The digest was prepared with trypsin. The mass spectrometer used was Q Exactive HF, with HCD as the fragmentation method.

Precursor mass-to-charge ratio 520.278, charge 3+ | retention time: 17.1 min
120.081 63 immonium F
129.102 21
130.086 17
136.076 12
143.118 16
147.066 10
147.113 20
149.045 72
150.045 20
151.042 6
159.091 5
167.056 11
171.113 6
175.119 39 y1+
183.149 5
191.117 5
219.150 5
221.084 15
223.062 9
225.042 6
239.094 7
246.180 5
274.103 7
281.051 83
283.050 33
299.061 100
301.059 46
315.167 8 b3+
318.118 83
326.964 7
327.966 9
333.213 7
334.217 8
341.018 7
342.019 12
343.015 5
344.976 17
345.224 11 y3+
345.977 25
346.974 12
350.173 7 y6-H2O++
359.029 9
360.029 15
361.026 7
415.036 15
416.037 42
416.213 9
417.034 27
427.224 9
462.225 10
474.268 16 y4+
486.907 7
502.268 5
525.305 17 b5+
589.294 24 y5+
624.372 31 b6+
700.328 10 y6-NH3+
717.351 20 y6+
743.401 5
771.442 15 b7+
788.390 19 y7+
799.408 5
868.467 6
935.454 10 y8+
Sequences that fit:
1) KGEPIVFAQDEGIR	almost certain, 99%
Precursor neutral mass: 1557.812 Da; Order not fixed by the main ion series: K1-E3, P4-I5, G12-I13